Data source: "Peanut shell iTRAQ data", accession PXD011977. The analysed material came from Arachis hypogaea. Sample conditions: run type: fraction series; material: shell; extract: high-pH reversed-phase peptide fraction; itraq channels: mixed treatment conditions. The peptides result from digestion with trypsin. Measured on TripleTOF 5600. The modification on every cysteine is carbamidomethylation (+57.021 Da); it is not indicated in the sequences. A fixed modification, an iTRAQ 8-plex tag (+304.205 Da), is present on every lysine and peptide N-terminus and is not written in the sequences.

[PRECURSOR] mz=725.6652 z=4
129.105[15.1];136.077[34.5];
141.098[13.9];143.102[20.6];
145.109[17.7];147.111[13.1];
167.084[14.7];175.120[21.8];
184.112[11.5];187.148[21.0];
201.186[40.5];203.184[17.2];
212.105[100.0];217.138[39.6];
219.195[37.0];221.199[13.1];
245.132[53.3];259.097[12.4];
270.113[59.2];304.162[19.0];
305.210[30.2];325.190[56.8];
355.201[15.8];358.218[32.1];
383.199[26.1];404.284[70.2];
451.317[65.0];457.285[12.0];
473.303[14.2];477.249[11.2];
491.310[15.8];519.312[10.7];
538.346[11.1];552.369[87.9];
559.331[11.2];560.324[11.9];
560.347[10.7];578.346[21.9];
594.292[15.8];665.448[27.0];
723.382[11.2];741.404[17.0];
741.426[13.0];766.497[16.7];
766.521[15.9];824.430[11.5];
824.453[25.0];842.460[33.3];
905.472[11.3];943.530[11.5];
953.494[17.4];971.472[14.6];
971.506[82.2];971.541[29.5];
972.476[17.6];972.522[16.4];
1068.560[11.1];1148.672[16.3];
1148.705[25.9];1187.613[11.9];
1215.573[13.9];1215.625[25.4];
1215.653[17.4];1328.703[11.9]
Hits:
1) VSSYTEPFLVPNLPGDITLTK - confident, 99%
Chemical formula: C120[13C]14H215N29[15N]2O39
Peak identities:
136.077	imm(Y)
305.210	cleaved tag
325.190	PNL internal
404.284	b1
451.317	y1
457.285	PFLV internal
473.303	b2-H2O
491.310	b2
552.369	y2
560.324	b3-H2O
578.346	b3
594.292	PNLPGD internal
665.448	y3
741.404	b4
766.497	y4
824.453	b5-H2O
842.460	b5
953.494	b6-H2O
971.506	b6
1068.560	b7
1148.672	y8
1215.625	b8
1328.703	b9